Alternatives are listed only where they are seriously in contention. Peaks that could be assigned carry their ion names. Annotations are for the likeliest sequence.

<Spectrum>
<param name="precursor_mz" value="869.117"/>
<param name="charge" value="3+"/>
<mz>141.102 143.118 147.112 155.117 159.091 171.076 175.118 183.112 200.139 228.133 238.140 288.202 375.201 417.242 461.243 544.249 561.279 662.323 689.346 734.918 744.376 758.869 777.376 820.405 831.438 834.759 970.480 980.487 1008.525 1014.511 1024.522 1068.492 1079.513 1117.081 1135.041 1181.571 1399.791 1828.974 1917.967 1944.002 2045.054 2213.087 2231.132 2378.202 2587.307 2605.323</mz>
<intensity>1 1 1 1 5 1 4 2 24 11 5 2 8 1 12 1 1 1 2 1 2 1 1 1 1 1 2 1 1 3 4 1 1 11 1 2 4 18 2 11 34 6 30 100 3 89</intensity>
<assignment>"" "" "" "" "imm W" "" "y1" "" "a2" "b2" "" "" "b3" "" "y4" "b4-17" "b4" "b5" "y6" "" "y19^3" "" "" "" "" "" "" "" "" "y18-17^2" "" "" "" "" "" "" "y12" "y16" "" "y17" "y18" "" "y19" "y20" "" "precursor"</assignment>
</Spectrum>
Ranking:
- NIFWTDSNLDRIEVAK(+14.02)LDGTQR, 0.25
- NIFWTDSNLDRIE(+14.02)VAKLDGTQR, 0.05
The peaks do not settle the modification site.

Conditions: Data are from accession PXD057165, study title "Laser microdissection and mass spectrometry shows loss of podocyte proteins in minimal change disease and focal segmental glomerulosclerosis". The sample was prepared from Homo sapiens. The protease here was trypsin. Acquisition instrument: Q Exactive.